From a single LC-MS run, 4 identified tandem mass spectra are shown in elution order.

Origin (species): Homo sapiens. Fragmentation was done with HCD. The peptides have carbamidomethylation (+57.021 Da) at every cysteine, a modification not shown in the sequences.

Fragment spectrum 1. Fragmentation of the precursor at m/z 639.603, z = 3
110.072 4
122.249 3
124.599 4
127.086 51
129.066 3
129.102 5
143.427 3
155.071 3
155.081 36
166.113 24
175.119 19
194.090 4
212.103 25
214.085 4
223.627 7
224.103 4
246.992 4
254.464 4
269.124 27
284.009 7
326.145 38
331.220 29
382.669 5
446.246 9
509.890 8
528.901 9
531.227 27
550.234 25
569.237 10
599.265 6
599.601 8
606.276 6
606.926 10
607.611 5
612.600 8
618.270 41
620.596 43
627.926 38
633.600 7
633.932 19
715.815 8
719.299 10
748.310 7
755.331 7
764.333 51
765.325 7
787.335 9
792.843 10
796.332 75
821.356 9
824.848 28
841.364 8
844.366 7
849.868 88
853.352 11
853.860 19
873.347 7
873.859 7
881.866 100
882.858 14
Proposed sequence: GPGGGPGGSHM(+15.99)GGNYGDDRR
Estimated probability: 90%
Matched intensity: 77%; Stretches of unproven order: P6-G7, G8-D17
Annotation: [(110.072, "imm. H"), (127.086, "a(2)"), (155.081, "b(2)"), (166.113, "y(2)(2+)"), (175.119, "y(1)"), (194.090, "b(3)-H2O"), (212.103, "b(3)"), (223.627, "y(3)(2+)"), (269.124, "b(4)"), (326.145, "b(5)"), (331.220, "y(2)"), (382.669, "y(6)-NH3(2+)"), (446.246, "y(3)"), (569.237, "y(17)(3+)"), (618.270, "p-CH4SO(3+)"), (620.596, "y(19)(3+)"), (633.600, "p-H2O(3+)"), (633.932, "p-NH3(3+)"), (719.299, "y(13)(2+)"), (764.333, "y(6)-NH3"), (787.335, "y(15)-H2O(2+)"), (792.843, "y(16)-CH4SO(2+)"), (796.332, "y(15)(2+)"), (821.356, "y(17)-CH4SO(2+)"), (824.848, "y(16)(2+)"), (844.366, "b(11)-CH4SO"), (849.868, "y(18)-CH4SO(2+)"), (853.352, "y(17)(2+)"), (853.860, "y(17)(2+) 13C"), (873.347, "y(18)-NH3(2+)"), (881.866, "y(18)(2+)")]

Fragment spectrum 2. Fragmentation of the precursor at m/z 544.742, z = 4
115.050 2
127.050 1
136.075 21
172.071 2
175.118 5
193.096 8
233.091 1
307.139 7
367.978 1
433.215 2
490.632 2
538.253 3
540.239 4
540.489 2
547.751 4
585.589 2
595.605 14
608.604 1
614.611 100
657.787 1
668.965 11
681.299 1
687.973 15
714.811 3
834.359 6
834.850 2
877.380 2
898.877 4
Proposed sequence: (+43.01)-AGYGNRGGTVKKEDDDYNSS
Estimated probability: 90%
Matched intensity: 78%; Stretches of unproven order: N5-T9, V10-S20
Annotation: [(115.050, "b(1)"), (136.075, "imm. Y"), (172.071, "b(2)"), (307.139, "a(3)"), (540.239, "p-H2O(4+)"), (540.489, "p-NH3(4+)"), (595.605, "y(16)(3+)"), (614.611, "y(17)(3+)"), (668.965, "y(18)(3+)"), (687.973, "y(19)(3+)"), (877.380, "b(9)")]

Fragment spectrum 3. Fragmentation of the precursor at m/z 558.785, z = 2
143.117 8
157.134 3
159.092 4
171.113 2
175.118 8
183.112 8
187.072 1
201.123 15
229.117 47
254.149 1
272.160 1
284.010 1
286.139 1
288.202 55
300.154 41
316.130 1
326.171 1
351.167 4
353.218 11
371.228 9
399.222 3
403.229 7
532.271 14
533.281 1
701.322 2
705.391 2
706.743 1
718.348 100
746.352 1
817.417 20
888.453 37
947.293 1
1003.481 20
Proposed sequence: LDAVWEDIR
Estimated probability: 99%
Matched intensity: 93%; Stretches of unproven order: none
Annotation: [(143.117, "int AV-CO"), (159.092, "imm. W"), (171.113, "int AV"), (175.118, "y(1)"), (187.072, "int DA"), (201.123, "a(2)"), (229.117, "b(2)"), (272.160, "a(3)"), (286.139, "int DAV"), (288.202, "y(2)"), (300.154, "b(3)"), (316.130, "int WE"), (351.167, "y(5)-NH3(2+)"), (371.228, "a(4)"), (399.222, "b(4)"), (403.229, "y(3)"), (532.271, "y(4)"), (701.322, "y(5)-NH3"), (718.348, "y(5)"), (817.417, "y(6)"), (888.453, "y(7)"), (1003.481, "y(8)")]

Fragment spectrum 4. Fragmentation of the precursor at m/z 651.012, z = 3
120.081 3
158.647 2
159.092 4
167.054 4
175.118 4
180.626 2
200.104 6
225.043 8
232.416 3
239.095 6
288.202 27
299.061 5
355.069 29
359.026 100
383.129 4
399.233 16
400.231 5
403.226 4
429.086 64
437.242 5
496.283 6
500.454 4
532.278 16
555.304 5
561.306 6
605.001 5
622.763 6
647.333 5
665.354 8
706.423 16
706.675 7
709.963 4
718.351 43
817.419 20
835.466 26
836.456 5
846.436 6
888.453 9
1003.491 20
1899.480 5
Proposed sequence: KQAAPPIELDAVWEDIR
Estimated probability: 99%
Matched intensity: 38%; Stretches of unproven order: K1-A4, P6-I7, W13-E14
Annotation: [(159.092, "imm. W"), (175.118, "y(1)"), (200.104, "int QA"), (288.202, "y(2)"), (399.233, "b(4)"), (403.226, "y(3)"), (496.283, "b(5)"), (706.423, "b(7)"), (718.351, "y(5)"), (817.419, "y(6)"), (835.466, "b(8)"), (888.453, "y(7)"), (1003.491, "y(8)")]